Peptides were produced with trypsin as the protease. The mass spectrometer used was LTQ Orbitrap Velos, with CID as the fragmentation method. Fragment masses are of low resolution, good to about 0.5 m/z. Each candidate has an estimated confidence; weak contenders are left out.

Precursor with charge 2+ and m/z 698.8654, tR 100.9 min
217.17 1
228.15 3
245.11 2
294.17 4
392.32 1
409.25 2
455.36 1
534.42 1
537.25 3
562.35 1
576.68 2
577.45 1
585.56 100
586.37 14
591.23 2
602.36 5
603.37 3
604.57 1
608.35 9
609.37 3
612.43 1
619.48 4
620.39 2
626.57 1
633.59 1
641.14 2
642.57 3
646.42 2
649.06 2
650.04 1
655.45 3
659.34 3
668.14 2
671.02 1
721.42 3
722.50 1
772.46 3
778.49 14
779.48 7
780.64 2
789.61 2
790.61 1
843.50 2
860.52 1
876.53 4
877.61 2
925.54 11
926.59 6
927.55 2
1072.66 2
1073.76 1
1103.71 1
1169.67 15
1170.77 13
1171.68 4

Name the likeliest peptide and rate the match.
LNPFFGIAQDFK
How sure: 99%

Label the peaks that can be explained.
b2 at 228.15 | y2 at 294.17 | y3 at 409.25 | y4 at 537.25 | y10^2 at 585.56 | b5-NH3 at 602.36 | y5 at 608.35 | y5 iso1 at 609.37 | b5 at 619.48 | b5 iso1 at 620.39 | y11^2 at 642.57 | b6-NH3 at 659.34 | y6 at 721.42 | y6 iso1 at 722.50 | b7-NH3 at 772.46 | y7 at 778.49 | y7 iso1 at 779.48 | b7 at 789.61 | b7 iso1 at 790.61 | b8 at 860.52 | y8 at 925.54 | y8 iso1 at 926.59 | y10 at 1169.67 | y10 iso1 at 1170.77

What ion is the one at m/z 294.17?
The peak at m/z 294.17 is y2: the last 2 residues (FK), charge 1+.

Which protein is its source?
PDxFFG protein (mhp165, Q601N7, Mesomycoplasma hyopneumoniae), residues 1280 to 1291.